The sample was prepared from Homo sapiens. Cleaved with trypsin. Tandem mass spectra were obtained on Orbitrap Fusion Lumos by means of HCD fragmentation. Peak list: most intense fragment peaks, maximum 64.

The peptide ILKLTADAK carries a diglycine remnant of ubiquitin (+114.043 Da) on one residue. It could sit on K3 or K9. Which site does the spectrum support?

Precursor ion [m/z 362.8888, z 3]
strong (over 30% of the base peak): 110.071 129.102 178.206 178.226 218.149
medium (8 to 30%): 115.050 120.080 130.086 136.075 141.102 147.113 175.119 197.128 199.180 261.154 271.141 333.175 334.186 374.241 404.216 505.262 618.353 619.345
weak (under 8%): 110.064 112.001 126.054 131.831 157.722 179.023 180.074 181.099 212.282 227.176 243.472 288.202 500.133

The modification resides on K3; written in full, ILK(+114.04)LTADAK. The fragment evidence, y1 at 147.113, y2 at 218.149 and y5 at 505.262, agrees with K3 but not with K9.

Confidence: confident, 99%
Identified fragments:
  129.102 y1-H2O
  130.086 y1-NH3
  147.113 y1
  199.180 a2
  218.149 y2
  227.176 b2
  333.175 y3
  404.216 y4
  505.262 y5
  618.353 y6